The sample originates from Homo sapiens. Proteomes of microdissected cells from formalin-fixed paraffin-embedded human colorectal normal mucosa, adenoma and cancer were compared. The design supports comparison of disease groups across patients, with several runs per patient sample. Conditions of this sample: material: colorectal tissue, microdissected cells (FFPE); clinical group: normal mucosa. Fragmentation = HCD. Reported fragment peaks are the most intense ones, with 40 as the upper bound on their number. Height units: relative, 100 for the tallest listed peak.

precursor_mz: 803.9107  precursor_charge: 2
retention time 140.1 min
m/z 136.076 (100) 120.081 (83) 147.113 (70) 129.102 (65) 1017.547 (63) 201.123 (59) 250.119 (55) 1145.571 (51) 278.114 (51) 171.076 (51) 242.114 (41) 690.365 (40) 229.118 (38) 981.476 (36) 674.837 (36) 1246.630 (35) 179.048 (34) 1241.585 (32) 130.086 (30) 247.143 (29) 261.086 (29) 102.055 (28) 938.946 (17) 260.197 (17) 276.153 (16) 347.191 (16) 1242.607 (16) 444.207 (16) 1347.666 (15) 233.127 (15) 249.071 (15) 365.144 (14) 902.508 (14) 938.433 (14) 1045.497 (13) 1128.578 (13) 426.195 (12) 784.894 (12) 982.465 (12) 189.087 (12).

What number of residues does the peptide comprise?
15 residues in total.

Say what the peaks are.
y1 = 147.11; y1-H2O = 129.10; y9 = 1017.55; b2-H2O = 171.08; b3-H2O = 242.11; y6 = 690.37; y11 = 1246.63; y1-NH3 = 130.09; Imm-E = 102.06; y2 = 276.15; y3 = 347.19; b12-H2O = 1242.61; b5-H2O = 444.21; y8 = 902.51; y10-NH3 = 1128.58; b2 = 189.09

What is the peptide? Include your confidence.
STATTQDVIETLAEK
Conf.: 99%